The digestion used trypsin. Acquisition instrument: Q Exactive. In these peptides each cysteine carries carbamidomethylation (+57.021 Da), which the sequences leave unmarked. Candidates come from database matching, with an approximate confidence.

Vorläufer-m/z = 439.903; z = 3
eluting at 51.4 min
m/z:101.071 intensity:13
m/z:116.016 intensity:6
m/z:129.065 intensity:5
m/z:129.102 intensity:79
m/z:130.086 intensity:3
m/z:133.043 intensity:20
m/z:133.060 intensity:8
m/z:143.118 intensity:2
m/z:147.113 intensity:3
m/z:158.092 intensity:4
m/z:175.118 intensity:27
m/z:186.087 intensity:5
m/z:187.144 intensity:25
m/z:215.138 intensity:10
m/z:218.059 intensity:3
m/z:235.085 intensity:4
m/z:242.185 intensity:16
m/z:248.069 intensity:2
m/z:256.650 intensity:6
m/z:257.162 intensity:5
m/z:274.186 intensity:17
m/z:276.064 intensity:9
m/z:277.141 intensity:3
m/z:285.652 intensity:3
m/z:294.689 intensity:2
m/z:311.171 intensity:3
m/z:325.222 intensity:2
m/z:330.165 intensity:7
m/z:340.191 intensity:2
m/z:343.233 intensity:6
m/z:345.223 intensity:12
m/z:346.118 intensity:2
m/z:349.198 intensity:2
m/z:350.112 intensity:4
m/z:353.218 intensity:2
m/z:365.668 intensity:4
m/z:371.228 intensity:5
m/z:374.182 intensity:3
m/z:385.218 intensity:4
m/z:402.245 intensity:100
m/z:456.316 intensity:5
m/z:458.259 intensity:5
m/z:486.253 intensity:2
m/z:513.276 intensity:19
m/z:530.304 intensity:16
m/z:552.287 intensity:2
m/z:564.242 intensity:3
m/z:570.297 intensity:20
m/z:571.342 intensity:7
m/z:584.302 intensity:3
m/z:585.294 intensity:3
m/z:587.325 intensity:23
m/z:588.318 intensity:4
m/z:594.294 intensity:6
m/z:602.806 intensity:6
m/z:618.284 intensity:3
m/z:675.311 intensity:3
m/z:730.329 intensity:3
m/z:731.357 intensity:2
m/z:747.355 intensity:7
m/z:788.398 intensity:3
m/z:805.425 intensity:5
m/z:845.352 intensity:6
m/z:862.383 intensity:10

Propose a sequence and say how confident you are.
LKTLDCGQGAVR [99%]

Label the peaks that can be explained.
* 175.12 = y1+
* 274.19 = y2+
* 345.22 = y3+
* 402.25 = y4+
* 530.30 = y5+
* 587.33 = y6+
* 747.36 = y7+
* 374.18 = y7++
* 862.38 = y8+
* 602.81 = y11++
* 242.19 = b2+
* 343.23 = b3+
* 456.32 = b4+
* 571.34 = b5+
* 788.40 = b7+
* 158.09 = y1-NH3+
* 257.16 = y2-NH3+
* 385.22 = y4-NH3+
* 513.28 = y5-NH3+
* 570.30 = y6-NH3+
* 285.65 = y6-NH3++
* 730.33 = y7-NH3+
* 365.67 = y7-NH3++
* 845.35 = y8-NH3+
* 594.29 = y11-NH3++
* 325.22 = b3-H2O+
* 129.07 = internal GA
* 186.09 = internal GQ
* 187.14 = internal TL-CO
* 215.14 = internal TL
* 218.06 = internal CG
* 248.07 = internal DC-CO
* 276.06 = internal DC
* 330.17 = internal TLD
* 346.12 = internal CGQ
* 458.26 = internal KTLD
* 101.07 = imm. Q
* 133.04 = imm. C(cam)

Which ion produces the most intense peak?
For m/z 402.245, the assignment is y4+: the last 4 residues (GAVR), charge 1+.

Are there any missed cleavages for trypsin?
Yes, 1; the enzyme did not cut after K2.